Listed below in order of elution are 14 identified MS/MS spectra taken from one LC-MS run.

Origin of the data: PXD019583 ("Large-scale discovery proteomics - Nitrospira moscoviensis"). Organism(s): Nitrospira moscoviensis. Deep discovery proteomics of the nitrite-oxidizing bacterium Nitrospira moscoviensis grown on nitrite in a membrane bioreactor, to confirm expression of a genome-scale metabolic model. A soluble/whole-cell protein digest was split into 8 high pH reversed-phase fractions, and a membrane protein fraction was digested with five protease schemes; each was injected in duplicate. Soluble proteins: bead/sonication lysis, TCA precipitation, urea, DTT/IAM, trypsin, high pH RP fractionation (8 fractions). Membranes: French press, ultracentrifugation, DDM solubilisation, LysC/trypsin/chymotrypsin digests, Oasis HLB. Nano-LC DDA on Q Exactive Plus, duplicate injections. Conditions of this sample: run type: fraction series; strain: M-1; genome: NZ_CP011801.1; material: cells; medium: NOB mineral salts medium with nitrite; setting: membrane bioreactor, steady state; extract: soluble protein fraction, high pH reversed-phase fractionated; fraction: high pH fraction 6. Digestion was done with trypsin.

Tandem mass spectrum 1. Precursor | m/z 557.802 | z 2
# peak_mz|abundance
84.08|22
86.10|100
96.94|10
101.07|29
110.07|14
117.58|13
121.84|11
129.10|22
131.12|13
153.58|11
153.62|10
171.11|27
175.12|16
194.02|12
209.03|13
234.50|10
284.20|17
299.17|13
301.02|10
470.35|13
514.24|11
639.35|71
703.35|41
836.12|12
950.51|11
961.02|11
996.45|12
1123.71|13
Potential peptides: {"IGLQPAGGM(ox)VR": 0.90}
Matched intensity: 55% | Protein's organism: Nitrospira moscoviensis | Measured neutral mass: 1113.589 Da
What each peak is:
86.10: L/I immonium
639.35: y7-CH4SO
703.35: y7
101.07: Q immonium
171.11: b2
284.20: b3
175.12: y1
299.17: internal-GLQ

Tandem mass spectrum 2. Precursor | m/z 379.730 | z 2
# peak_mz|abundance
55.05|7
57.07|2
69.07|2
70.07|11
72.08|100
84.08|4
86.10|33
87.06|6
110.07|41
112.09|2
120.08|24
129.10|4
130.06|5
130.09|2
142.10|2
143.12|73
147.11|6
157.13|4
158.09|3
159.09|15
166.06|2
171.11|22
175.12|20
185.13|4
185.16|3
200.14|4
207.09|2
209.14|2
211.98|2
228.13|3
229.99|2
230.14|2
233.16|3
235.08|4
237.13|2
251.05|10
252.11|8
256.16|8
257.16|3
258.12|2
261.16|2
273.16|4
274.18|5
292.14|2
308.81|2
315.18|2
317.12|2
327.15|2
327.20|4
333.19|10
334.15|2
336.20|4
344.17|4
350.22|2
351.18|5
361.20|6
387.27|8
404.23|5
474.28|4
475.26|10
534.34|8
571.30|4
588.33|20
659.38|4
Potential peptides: {"VAIAAWK": 0.99}
Matched intensity: 55% | Protein's organism: Nitrospira moscoviensis | Measured neutral mass: 757.445 Da
What each peak is:
72.08: V immonium
143.12: a2
86.10: L/I immonium
171.11: b2
159.09: W immonium
475.26: y4
333.19: y2
256.16: internal-AIA
147.11: y1
404.23: y3
84.08: K-NH3 immonium
185.13: internal-AI
129.10: y1-H2O
157.13: internal-AI-CO
659.38: y6
327.20: internal-AIAA
130.09: y1-NH3
315.18: y2-H2O
258.12: internal-AW

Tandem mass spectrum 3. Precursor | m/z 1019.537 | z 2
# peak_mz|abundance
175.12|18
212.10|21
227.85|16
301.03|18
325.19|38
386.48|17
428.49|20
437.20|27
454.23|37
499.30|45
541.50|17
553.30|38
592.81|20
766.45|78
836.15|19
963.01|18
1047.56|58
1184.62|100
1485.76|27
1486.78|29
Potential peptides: {"NPLEVTSIHGSHPVAPAGVR": 0.90}
Matched intensity: 77% | Protein's organism: Nitrospira moscoviensis | Measured neutral mass: 2037.059 Da
What each peak is:
1184.62: y12
766.45: y8
1047.56: y11
499.30: y5
325.19: b3
553.30: b5
454.23: b4
437.20: b4-NH3
1485.76: y15
212.10: b2
592.81: y12++
175.12: y1

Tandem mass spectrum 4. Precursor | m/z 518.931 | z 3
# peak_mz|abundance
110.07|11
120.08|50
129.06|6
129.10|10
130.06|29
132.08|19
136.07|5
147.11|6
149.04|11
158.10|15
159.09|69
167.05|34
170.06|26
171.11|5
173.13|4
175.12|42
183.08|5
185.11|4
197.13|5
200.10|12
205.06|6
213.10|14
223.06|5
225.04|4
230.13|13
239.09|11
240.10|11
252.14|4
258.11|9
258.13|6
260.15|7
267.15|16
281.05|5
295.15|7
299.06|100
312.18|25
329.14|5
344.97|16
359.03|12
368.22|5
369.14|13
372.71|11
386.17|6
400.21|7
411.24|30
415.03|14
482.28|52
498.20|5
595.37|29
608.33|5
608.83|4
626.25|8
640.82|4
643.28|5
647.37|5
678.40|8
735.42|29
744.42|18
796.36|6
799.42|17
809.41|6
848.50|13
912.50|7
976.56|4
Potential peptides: {"WAQEQLGM(ox)IAVHR": 0.99}
Matched intensity: 42% | Protein's organism: Nitrospira moscoviensis | Measured neutral mass: 1553.771 Da
What each peak is:
159.09: W immonium
482.28: y4
175.12: y1
411.24: y3
735.42: y7-CH4SO
595.37: y5
312.18: y2
799.42: y7
848.50: y8-CH4SO
230.13: a2
110.07: H immonium
626.25: b5-NH3
678.40: y6-CH4SO
400.21: y7++
295.15: y2-NH3
912.50: y8
796.36: b7-NH3
258.13: b2
498.20: b4-NH3
643.28: b5
329.14: internal-AQE
368.22: y7-CH4SO++
640.82: y11-NH3++
976.56: y9-CH4SO

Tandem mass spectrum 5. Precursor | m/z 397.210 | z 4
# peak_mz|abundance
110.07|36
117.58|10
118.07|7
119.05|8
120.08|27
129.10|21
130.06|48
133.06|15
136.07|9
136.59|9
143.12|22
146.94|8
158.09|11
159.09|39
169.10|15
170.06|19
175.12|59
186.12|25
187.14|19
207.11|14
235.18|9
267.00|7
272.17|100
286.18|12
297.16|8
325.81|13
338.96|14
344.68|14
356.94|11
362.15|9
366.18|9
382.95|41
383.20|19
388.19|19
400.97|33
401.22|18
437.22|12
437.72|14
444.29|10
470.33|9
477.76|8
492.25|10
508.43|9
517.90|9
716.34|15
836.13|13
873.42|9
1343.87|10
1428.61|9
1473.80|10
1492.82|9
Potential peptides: {"NVHDLHIWAVEPR": 0.90}
Matched intensity: 37% | Protein's organism: Nitrospira moscoviensis | Measured neutral mass: 1584.811 Da
What each peak is:
272.17: y2
175.12: y1
159.09: W immonium
110.07: H immonium
186.12: a2
383.20: y3-H2O
401.22: y3
716.34: b6
158.09: y1-NH3
136.59: y2++
366.18: internal-HDL

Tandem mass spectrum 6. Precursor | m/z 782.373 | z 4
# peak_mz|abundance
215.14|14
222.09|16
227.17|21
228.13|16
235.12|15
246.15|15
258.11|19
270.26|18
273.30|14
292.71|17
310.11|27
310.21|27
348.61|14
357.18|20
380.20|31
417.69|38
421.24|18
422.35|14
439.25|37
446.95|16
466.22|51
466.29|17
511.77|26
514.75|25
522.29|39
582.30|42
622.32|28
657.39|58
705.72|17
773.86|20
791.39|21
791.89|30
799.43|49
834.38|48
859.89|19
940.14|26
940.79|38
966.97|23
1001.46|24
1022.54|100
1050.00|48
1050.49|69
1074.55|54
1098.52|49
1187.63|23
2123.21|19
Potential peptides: {"DGHAERPAPPPASFDTLYRDHVDLMYR": 0.90}
Matched intensity: 31% | Protein's organism: Nitrospira moscoviensis | Measured neutral mass: 3125.463 Da
What each peak is:
466.22: b9++
1098.52: y18++
834.38: b8
1050.00: y17++
582.30: y4
417.69: b8++
791.89: y12++ isotope
310.11: b3
514.75: b10++
1001.46: y16++
791.39: y12++
235.12: y3++

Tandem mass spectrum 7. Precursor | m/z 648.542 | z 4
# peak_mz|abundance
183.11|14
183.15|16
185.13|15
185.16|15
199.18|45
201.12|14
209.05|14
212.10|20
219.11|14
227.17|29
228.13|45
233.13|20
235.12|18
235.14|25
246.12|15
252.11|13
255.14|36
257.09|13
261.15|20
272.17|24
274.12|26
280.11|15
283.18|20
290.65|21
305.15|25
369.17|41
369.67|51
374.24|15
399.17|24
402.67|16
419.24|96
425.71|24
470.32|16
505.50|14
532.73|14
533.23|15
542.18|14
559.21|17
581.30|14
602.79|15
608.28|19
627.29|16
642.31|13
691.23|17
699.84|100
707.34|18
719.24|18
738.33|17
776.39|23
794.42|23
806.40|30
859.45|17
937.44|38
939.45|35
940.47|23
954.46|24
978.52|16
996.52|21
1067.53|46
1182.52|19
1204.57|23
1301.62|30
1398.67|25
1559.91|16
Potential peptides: {"LC(cam)FNHC(cam)PYTPPHQYELDFPR": 0.90}
Matched intensity: 35% | Protein's organism: Nitrospira moscoviensis | Measured neutral mass: 2590.139 Da
What each peak is:
699.84: y11++
419.24: y3
1067.53: y8
255.14: y2-NH3
939.45: y7
1301.62: y10
274.12: b2
1398.67: y11
399.17: internal-FNH
272.17: y2
1204.57: y9
776.39: y6
559.21: internal-C(cam)FNH
246.12: a2
602.79: y9++
642.31: y10-H2O++

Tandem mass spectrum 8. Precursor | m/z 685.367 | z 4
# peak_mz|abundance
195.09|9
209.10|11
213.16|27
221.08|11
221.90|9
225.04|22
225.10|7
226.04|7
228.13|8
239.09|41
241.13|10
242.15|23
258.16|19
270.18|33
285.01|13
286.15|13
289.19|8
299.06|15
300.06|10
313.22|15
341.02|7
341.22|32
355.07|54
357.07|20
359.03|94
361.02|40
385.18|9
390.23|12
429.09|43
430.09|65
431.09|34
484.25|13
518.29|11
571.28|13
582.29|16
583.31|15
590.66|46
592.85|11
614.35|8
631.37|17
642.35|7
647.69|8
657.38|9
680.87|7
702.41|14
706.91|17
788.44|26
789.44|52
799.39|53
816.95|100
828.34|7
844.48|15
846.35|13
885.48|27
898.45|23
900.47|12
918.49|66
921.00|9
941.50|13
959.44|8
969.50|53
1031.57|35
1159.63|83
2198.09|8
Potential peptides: {"TTRPDIDVAHGYVELARPSLSTALR": 0.90}
Matched intensity: 28% | Protein's organism: Nitrospira moscoviensis | Measured neutral mass: 2737.439 Da
What each peak is:
816.95: y15++
969.50: b9
799.39: b7
590.66: y16+++
885.48: y16++
788.44: y14++
898.45: b8
706.91: y13++
582.29: b11++
844.48: y8
571.28: b5
941.50: a9
592.85: y11++
657.38: y12++
921.00: y17++
680.87: precursor-H2O++++

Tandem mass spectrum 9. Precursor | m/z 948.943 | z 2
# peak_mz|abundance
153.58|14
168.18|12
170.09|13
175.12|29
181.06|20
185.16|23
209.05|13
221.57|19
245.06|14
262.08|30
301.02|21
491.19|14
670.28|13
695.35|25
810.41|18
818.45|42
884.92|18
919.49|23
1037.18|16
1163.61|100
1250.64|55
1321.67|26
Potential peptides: {"NM(ox)QDAASPFTPTAGFGIR": 0.90}
Matched intensity: 60% | Protein's organism: Nitrospira moscoviensis | Measured neutral mass: 1895.871 Da
What each peak is:
1163.61: y11
1250.64: y12
818.45: y8
262.08: b2
175.12: y1
1321.67: y13
919.49: y9
245.06: b2-NH3
670.28: b7-CH4SO

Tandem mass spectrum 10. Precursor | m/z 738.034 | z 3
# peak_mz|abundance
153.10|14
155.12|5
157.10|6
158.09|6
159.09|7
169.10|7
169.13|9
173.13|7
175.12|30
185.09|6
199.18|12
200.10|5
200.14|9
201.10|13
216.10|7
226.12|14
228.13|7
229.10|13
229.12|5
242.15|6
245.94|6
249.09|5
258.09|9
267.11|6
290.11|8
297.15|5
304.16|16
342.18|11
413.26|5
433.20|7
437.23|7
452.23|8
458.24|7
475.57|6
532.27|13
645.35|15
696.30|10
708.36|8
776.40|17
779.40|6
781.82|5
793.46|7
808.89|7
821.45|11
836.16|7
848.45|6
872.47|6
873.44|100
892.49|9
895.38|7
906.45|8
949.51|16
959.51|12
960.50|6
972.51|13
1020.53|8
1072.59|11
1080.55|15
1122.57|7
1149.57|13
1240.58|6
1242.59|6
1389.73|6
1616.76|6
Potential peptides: {"LLTEHGGIAGMC(cam)VPMLVEER": 0.99}
Matched intensity: 55% | Protein's organism: Nitrospira moscoviensis | Measured neutral mass: 2211.080 Da
What each peak is:
873.44: y7
175.12: y1
776.40: y6
304.16: y2
949.51: b10
1080.55: b11
645.35: y5
532.27: y4
972.51: y8
229.10: internal-PM
201.10: internal-PM-CO
199.18: a2
342.18: internal-PML
821.45: b8
892.49: b9
708.36: b7
433.20: y3
228.13: internal-GGI
437.23: y7++
267.11: internal-EH
158.09: y1-NH3
1240.58: b12
242.15: internal-GIA
229.12: internal-VE

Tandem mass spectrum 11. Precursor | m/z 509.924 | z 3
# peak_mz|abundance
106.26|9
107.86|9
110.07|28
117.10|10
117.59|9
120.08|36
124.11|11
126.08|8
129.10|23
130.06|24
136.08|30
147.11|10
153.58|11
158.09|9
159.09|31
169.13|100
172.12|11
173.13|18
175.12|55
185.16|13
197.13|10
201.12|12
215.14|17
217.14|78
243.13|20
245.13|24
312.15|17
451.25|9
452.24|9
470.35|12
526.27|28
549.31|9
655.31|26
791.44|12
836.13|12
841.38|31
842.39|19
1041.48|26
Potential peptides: {"LMLESLWEHVDR": 0.90}
Matched intensity: 34% | Protein's organism: Nitrospira moscoviensis | Measured neutral mass: 1526.750 Da
What each peak is:
217.14: a2
175.12: y1
159.09: W immonium
110.07: H immonium
526.27: y4
655.31: y5
245.13: b2
158.09: y1-NH3

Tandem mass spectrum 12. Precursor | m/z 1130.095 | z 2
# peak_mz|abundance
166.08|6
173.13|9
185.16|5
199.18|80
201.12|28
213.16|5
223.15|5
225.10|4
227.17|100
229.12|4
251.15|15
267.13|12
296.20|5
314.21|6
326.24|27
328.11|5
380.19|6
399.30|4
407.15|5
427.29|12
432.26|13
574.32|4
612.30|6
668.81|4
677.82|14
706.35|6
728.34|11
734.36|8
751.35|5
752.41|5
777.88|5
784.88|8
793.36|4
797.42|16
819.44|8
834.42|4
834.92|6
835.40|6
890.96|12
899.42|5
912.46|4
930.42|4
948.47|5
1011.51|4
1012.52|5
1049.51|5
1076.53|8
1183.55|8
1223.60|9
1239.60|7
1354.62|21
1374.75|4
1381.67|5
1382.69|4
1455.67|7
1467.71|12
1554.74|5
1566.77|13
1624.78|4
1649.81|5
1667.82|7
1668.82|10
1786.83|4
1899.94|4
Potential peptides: {"IIVTPDDKLHLEQYDLVTF": 0.90}
Matched intensity: 44% | Protein's organism: Nitrospira moscoviensis | Measured neutral mass: 2258.175 Da
What each peak is:
227.17: b2
199.18: a2
326.24: b3
890.96: b15++
427.29: b4
267.13: y2
706.35: internal-PDDKLH
314.21: internal-IVT
380.19: internal-HLE
166.08: y1
296.20: internal-IVT-H2O
407.15: internal-QYD
328.11: internal-PDD
1374.75: b12
399.30: a4

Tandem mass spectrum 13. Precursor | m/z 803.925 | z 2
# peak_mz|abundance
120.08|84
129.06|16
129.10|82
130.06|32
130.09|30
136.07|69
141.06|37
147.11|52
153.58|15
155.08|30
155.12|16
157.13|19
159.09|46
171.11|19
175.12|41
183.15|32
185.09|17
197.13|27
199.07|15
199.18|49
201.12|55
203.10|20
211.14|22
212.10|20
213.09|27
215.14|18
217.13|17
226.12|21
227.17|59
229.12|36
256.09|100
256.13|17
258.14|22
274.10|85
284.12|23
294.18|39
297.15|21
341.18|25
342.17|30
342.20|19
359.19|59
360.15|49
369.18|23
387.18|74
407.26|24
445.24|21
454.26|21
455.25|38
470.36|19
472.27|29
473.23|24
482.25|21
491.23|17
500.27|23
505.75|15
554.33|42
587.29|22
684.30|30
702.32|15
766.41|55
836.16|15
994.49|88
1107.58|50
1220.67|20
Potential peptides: {"GTDILLGGNPDFLFK": 0.99}
Matched intensity: 49% | Protein's organism: Nitrospira moscoviensis | Measured neutral mass: 1605.835 Da
What each peak is:
256.09: b3-H2O
994.49: y9
274.10: b3
120.08: F immonium
129.10: y1-H2O
387.18: b4
359.19: a4
766.41: y6
147.11: y1
1107.58: y10
360.15: internal-PDF
554.33: y4
294.18: y2
141.06: b2-H2O
130.09: y1-NH3
472.27: a5
407.26: y3
500.27: b5
369.18: b4-H2O
482.25: b5-H2O
1220.67: y11
342.20: internal-DIL

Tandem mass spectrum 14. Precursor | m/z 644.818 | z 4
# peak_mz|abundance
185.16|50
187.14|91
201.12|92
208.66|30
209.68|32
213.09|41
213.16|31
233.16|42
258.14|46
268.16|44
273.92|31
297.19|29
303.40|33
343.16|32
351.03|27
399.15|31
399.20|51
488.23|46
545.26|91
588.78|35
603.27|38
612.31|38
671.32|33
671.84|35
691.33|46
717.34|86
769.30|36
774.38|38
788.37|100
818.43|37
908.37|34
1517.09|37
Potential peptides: {"PGLMSADEIFSKAEAAAVAATGPDEK": 0.90}
Matched intensity: 36% | Protein's organism: Nitrospira moscoviensis | Measured neutral mass: 2575.243 Da
What each peak is:
788.37: y8
545.26: y5
717.34: y7
399.20: b4
488.23: y4
258.14: y2-H2O
268.16: b3
774.38: b15++
399.15: internal-GPDE